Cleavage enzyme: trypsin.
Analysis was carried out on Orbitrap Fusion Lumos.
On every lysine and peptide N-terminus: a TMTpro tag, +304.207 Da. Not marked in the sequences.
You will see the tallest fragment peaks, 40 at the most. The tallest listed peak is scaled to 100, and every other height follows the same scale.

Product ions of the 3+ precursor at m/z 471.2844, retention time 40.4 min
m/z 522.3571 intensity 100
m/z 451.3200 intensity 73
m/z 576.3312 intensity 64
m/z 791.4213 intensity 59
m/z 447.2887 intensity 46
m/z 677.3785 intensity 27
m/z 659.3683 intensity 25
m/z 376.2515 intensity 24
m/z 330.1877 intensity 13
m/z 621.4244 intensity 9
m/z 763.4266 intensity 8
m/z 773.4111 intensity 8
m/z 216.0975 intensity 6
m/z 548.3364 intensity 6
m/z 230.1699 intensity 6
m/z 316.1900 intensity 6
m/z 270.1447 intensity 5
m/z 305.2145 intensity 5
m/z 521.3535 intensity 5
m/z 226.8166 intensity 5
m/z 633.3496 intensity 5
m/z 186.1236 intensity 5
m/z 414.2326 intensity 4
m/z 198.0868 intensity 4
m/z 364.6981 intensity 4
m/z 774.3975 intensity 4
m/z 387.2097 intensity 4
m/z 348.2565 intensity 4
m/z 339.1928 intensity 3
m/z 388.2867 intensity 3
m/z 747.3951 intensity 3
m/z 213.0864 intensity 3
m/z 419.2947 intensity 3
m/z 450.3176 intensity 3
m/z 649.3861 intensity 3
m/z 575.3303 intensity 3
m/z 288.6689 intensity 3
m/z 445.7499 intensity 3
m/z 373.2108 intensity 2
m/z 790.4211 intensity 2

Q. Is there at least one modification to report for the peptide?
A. None.

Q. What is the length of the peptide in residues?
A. The peptide has 8 residues.

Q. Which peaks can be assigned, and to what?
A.
mz,ion
451.3200,y(1) +K
522.3571,y(2) +A
621.4244,y(3) +V
376.2515,b(1) +A
447.2887,b(2) +A
576.3312,b(3) +E
677.3785,b(4) +T
791.4213,b(5) +N
659.3683,b(4)-H2O
773.4111,b(5)-H2O
774.3975,b(5)-NH3
348.2565,a(1)
419.2947,a(2)
548.3364,a(3)
649.3861,a(4)
763.4266,a(5)
198.0868,internal-TN-H2O
216.0975,internal-TN
305.2145,intact tag

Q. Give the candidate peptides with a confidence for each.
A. AAETNVAK
Est. probability: 99%

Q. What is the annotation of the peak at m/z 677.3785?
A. m/z 677.3785 is assigned as b(4), that is, the first 4 residues (AAET), charge 1+.